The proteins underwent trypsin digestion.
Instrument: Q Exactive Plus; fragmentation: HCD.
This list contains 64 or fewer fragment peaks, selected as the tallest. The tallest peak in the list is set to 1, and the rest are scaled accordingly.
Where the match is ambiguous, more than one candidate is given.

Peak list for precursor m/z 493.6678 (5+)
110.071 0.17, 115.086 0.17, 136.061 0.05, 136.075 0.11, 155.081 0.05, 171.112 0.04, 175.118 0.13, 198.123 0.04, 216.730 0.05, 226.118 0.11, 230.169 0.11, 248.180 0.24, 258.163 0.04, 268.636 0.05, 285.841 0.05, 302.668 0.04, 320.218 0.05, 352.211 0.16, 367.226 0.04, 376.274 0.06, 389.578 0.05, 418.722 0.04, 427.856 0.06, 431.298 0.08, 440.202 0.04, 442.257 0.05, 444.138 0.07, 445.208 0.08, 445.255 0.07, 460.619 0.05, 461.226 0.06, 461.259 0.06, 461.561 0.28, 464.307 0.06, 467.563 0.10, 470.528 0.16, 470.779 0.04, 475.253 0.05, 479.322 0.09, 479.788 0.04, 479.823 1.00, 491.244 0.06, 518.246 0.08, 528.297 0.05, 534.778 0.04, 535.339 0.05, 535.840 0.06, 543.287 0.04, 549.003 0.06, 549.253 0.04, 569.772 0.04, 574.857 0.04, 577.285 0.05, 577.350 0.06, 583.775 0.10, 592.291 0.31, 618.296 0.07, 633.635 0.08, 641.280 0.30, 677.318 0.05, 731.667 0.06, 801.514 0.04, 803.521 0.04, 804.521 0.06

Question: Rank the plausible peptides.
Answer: (+229.16)-RRPS(+79.97)DGGMDPQPQK(+229.16)K(+229.16), probability 99%

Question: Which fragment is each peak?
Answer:
230.169 → tag ion
320.218 → b3^2
376.274 → y1
427.856 → b9^3
431.298 → y3^2
461.226 → b5^2
479.823 → y4^2
518.246 → b7^2
534.778 → b8-H3PO4^2
535.339 → y5-NH3^2
535.840 → y5-NH3^2 13C
592.291 → b9-H3PO4^2
641.280 → b9^2

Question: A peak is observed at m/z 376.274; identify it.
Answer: m/z: 376.274 | Ion: y1 | Description: the last residue (K), charge 1+

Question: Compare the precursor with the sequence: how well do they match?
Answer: The computed m/z is 493.6678; the error is therefore 0.0 ppm.

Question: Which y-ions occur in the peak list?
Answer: y1, y3 and y4.